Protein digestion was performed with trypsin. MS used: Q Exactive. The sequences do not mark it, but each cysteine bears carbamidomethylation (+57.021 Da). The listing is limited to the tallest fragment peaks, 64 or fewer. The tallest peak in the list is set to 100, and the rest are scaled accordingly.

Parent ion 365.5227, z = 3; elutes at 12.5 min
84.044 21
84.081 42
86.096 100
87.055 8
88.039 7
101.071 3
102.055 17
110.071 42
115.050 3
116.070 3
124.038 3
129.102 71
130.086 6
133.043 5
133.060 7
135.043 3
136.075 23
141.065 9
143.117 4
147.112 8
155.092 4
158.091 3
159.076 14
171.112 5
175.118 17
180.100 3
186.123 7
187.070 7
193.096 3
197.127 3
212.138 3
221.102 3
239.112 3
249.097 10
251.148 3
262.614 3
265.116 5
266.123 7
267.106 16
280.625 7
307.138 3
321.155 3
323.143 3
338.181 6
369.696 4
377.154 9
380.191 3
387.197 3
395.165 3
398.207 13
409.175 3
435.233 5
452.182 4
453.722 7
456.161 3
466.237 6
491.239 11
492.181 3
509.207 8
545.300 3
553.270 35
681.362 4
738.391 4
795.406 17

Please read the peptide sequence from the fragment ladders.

From precursor m/z 365.5227 and charge 3+, the neutral mass comes to 1093.546 Da.

y ions in order from the C-terminus, measured from water plus a proton (19.018):
y1 175.118: +156.100 = R
y2 338.181: +163.063 = Y
y3 466.237: +128.056 = Q
y4 553.270: +87.033 = S
y5 681.362: +128.092 = K
y6 738.391: +57.029 = G
y7 795.406: +57.015 = G
From the final y ion to the whole peptide (MH+): 299.15 = possibly L/I + W (order not shown)

Reading, N- to C-terminus: (299.15 Da)GGKSQYR (unresolved stretches are given as masses).

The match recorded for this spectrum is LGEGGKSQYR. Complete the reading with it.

299.15 = LGE (calculated 299.148)
The peptide's calculated mass is 1093.552 Da.

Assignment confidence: 99%
Annotation: immonium E-H2O = 84.044 | immonium K-NH3 = 84.081 | immonium L/I = 86.096 | immonium Q = 101.071 | immonium E = 102.055 | immonium Y = 136.075 | a_2 = 143.117 | y_1-NH3 = 158.091 | b_2 = 171.112 | y_1 = 175.118 | y_2-NH3 = 321.155 | y_2 = 338.181 | y_6^2 = 369.696 | y_7^2 = 398.207 | y_8-H2O^2 = 453.722 | y_3 = 466.237 | y_9^2 = 491.239 | y_4 = 553.270 | y_5 = 681.362 | y_6 = 738.391 | y_7 = 795.406